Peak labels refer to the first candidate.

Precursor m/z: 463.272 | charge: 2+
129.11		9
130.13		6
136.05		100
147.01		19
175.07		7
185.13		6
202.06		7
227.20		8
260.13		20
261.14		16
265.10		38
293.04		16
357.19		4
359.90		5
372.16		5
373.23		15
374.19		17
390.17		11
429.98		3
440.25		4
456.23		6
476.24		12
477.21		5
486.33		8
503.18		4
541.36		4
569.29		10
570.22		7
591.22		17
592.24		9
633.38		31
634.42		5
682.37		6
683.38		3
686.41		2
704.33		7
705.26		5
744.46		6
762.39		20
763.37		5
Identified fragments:
y1 +K: 147.01
y2 +L: 260.13
y3 +L: 373.23
y4 +L: 486.33
y5 +F: 633.38
y6 +E: 762.39
b2 +YE: 293.04
b3 +F: 440.25
y1-H2O: 129.11
y6-H2O: 744.46
a2: 265.10
y5+i: 634.42
y6+i: 763.37
Likeliest peptide: YEFLLLK (confident)
Chemical formula: C47H72N8O11
Monoisotopic mass: 924.5321 Da
Matched intensity: 40%
Bonds covered: 6 of 6
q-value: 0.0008
Precursor neutral mass: 924.529 Da

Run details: Proteolysis: trypsin. Peptides were fragmented with HCD and the spectra were recorded on Orbitrap Fusion. MS2 resolution: low (0.5 m/z tolerance).